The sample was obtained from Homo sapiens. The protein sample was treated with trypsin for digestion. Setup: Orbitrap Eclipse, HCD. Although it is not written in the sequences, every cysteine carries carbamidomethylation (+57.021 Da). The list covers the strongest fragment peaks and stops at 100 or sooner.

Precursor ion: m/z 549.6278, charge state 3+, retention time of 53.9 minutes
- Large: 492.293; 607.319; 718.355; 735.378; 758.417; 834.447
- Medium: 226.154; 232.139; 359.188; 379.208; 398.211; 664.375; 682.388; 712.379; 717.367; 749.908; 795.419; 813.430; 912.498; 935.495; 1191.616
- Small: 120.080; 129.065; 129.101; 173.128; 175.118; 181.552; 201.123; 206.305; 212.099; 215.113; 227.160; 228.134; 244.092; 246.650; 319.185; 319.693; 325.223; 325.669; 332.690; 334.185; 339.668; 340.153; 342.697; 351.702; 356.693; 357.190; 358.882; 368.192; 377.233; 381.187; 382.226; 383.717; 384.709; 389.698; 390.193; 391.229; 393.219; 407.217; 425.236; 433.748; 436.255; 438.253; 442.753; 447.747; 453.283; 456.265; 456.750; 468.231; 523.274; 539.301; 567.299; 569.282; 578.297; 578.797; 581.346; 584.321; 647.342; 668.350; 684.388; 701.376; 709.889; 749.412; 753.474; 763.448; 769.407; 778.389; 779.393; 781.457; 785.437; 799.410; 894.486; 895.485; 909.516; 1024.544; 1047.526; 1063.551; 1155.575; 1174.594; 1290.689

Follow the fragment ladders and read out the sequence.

The neutral mass of the precursor (m/z 549.6278, 3+) is 1645.862 Da.

We read the y series from the C-terminus, starting from water plus a proton (19.018):
y1 175.118: +156.100 = R
y2 232.139: +57.021 = G
y3 379.208: +147.069 = F
y4 492.293: +113.085 = L/I
y5 607.319: +115.026 = D
y6 735.378: +128.059 = Q
y7 834.447: +99.069 = V
y8 935.495: +101.048 = T
y9 1063.551: +128.056 = Q
y10 1191.616: +128.065 = Q
y11 1290.689: +99.073 = V
The last y ion falls 356.18 short of MH+, which corresponds to a stretch of undetermined residues

From the N-terminus, the b series, with one proton (1.007) as its origin:
b(n) 357.190: +356.183 = a stretch of undetermined residues
b(n) 456.265: +99.075 = V
b(n) 584.321: +128.056 = Q
b(n) 712.379: +128.058 = Q
b(n) 813.430: +101.051 = T
b(n) 912.498: +99.068 = V
b(n) 1155.575: +243.077 = a mass that would fit D + Q, or E + N

Together the steps give <356.183>VQQTVQDLFGR, with each open stretch written as its mass. L stands for leucine or isoleucine, which have the same mass.

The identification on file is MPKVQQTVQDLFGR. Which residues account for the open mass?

Gap 356.183 -> MPK (356.188)
The peptide's calculated mass is 1645.861 Da.

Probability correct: 99%
Ions assigned: [(120.080, "imm. F"), (173.128, "int. TV-28"), (175.118, "y1"), (201.123, "int. TV"), (215.113, "y2-17"), (226.154, "int. PK"), (228.134, "int. VQ"), (232.139, "y2"), (244.092, "int. QD"), (246.650, "y4^2"), (325.223, "int. PKV"), (356.693, "b6^2"), (357.190, "b3"), (359.188, "y6-18^2"), (368.192, "y6^2"), (379.208, "y3"), (398.211, "b7-18^2"), (407.217, "b7^2"), (438.253, "b4-18"), (447.747, "b8-18^2"), (453.283, "int. PKVQ"), (456.265, "b4"), (456.750, "b8^2"), (492.293, "y4"), (523.274, "y9-18^2"), (567.299, "b5-17"), (569.282, "b10-18^2"), (578.297, "b10^2"), (578.797, "b10^2 M+1"), (584.321, "b5"), (607.319, "y5"), (682.388, "int. PKVQQT"), (684.388, "a6"), (701.376, "y12-17^2"), (709.889, "y12^2"), (712.379, "b6"), (717.367, "y6-18"), (718.355, "y6-17"), (735.378, "y6"), (749.412, "y13-18^2"), (749.908, "y13-17^2"), (758.417, "y13^2"), (785.437, "a7"), (795.419, "b7-18"), (813.430, "b7"), (834.447, "y7"), (894.486, "b8-18"), (895.485, "b8-18 M+1"), (912.498, "b8"), (935.495, "y8"), (1063.551, "y9"), (1155.575, "b10"), (1174.594, "y10-17"), (1191.616, "y10"), (1290.689, "y11")]